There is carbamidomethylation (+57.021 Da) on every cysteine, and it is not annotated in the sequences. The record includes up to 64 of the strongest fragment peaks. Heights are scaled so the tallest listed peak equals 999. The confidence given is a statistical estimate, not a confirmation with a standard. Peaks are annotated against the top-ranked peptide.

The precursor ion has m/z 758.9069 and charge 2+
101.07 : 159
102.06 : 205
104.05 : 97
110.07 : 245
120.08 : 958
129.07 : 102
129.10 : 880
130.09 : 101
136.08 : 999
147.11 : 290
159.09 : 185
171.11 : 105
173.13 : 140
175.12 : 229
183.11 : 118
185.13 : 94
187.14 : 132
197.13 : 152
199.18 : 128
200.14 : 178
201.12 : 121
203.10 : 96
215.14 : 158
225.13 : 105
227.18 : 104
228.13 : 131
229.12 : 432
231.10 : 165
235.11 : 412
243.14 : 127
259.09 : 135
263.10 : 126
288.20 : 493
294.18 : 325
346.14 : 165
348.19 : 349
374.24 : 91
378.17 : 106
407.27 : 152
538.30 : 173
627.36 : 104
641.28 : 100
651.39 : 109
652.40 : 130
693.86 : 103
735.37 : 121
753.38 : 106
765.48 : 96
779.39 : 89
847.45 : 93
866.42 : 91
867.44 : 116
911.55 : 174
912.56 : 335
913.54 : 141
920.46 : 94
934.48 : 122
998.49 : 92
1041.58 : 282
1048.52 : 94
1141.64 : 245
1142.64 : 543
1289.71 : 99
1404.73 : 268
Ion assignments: {"y1": 147.11, "y2": 294.18, "y3": 407.27, "y4": 538.30, "y5": 651.39, "y7": 911.55, "y9": 1141.64, "b2": 229.12, "b7": 866.42, "y1-H2O": 129.10, "y1-NH3": 130.09, "y11-NH3²⁺": 693.86, "a2": 201.12, "a3": 348.19, "int. FLL": 374.24, "int. FTE": 378.17, "imm E": 102.06, "imm M": 104.05, "imm F": 120.08}
Possible sequences:
* LDFTEFLLMIFK [0.65]
* LDFTEFILMIFK [0.35]
Leucine and isoleucine cannot be told apart here.
Observed mass: 1515.799 Da

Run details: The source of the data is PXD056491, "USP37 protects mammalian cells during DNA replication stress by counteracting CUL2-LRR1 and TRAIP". The origin of the sample is Mus musculus. The study identifies proteins that bind the mammalian CMG (Cdc45-Mcm-GINS) DNA helicase, including the deubiquitylase USP37. Control mouse embryonic stem cells were compared with cells expressing TAP-tagged SLD5, and cells were either untreated or treated with the p97 ATPase inhibitor CB-5083. Recorded for this sample: strain: mouse embryonic stem cells; material: cells; extract: IgG pull-down (TAP tag). Cleaved with trypsin. Instrument of acquisition: Q Exactive.